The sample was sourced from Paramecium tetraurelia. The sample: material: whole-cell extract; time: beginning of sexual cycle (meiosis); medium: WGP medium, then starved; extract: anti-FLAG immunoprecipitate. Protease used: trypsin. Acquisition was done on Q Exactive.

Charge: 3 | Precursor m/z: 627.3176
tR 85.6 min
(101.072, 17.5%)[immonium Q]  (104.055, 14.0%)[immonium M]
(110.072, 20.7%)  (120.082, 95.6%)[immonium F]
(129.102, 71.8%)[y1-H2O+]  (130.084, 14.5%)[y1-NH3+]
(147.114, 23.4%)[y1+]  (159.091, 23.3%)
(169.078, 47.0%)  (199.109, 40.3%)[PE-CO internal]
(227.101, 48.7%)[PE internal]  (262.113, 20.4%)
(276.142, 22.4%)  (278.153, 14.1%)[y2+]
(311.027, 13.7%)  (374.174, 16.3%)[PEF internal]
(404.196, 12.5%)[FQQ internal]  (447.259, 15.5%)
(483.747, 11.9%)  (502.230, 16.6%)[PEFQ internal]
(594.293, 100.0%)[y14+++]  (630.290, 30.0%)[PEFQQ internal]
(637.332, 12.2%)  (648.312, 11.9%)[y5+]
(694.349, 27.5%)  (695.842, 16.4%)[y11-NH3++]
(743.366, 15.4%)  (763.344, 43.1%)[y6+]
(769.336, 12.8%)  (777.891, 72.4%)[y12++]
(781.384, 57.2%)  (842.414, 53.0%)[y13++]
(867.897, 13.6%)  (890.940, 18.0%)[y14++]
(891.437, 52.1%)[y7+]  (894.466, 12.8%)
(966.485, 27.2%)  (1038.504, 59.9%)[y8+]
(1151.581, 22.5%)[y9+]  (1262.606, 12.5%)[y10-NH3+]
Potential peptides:
* VPEFQQIFKDNQQMK - 99%
PTMs: none
Elemental formula: C84H130N22O25S
Calculated monoisotopic mass: 1878.9298 Da
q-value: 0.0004
From protein: Uncharacterized protein (GSPATT00010783001, A0CUZ8)
Location: 54-68
Organism: Paramecium tetraurelia
Observed mass: 1878.931 Da
Order taken from the database: F4-Q6, N11-Q13